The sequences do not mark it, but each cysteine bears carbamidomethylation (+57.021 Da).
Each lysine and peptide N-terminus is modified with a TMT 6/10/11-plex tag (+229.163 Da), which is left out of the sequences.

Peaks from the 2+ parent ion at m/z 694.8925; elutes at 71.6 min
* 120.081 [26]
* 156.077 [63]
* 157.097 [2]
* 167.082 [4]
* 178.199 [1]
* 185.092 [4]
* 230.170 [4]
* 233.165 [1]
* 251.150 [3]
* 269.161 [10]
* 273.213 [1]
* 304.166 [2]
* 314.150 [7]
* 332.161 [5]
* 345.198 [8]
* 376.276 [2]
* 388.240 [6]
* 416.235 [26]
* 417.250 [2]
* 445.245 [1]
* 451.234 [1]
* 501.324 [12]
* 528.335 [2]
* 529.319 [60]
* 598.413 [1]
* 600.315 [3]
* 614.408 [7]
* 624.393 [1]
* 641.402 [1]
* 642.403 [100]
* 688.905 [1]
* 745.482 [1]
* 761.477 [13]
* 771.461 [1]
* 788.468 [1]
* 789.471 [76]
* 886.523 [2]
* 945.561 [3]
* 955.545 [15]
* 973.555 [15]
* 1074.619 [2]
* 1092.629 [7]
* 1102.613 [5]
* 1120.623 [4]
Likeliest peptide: DAILFPSFIH
Confidence in the match: 50%
Other candidates: DALLFPSFIH (50%)
I/L variants: identical fragment masses.
Measured neutral mass: 1387.770 Da
Peak assignments for the first candidate: 120.081 immonium F; 156.077 y1; 157.097 internal PS-28; 167.082 internal PS-18; 185.092 internal PS; 230.170 intact tag; 251.150 y2-18; 269.161 y2; 314.150 internal FPS-18; 332.161 internal FPS; 345.198 b1; 388.240 a2; 416.235 b2; 445.245 internal LFPS; 501.324 a3; 529.319 b3; 600.315 y5; 614.408 a4; 624.393 b4-18; 642.403 b4; 761.477 a5; 771.461 b5-18; 789.471 b5; 886.523 b6; 945.561 a7; 955.545 b7-18; 973.555 b7; 1092.629 a8; 1102.613 b8-18; 1120.623 b8

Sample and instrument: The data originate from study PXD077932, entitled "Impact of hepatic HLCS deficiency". Organism: Mus musculus. enzyme=trypsin. Fragmentation by HCD; spectra measured on Orbitrap Fusion Lumos.